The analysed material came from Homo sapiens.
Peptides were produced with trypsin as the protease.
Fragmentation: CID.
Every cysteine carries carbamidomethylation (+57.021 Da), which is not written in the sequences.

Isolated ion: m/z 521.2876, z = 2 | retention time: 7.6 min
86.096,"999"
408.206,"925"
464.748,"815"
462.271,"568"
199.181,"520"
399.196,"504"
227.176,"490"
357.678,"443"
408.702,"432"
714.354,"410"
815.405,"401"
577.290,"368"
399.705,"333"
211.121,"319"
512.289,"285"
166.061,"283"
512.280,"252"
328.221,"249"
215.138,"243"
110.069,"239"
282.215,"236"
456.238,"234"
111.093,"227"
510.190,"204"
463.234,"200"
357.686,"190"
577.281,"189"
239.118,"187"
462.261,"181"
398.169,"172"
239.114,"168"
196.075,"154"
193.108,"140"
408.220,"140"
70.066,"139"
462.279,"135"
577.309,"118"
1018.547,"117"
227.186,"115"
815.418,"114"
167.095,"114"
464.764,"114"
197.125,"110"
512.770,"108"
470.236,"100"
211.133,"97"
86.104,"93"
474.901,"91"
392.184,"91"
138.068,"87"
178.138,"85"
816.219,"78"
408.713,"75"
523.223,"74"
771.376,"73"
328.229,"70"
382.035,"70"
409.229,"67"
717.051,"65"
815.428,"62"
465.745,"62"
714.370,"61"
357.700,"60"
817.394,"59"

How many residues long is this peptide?
The peptide is 9 residues long.

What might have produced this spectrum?
ILTHDSSIR
Confidence in the match: 98%

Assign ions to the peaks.
86.096 (immonium L/I), 110.069 (immonium H), 199.181 (a2), 211.121 (internal-TH-CO), 215.138 (internal-LT), 227.176 (b2), 239.114 (internal-TH), 328.221 (b3), 357.678 (y6++), 399.196 (y7-H2O++), 408.206 (y7++), 456.238 (y8-NH3++), 462.271 (y4), 464.748 (y8++), 512.280 (prec-H2O++), 512.770 (prec-NH3++), 577.290 (y5), 714.354 (y6), 815.405 (y7)

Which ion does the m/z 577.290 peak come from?
At m/z 577.290: y5, corresponding to the last 5 residues (DSSIR), charge 1+.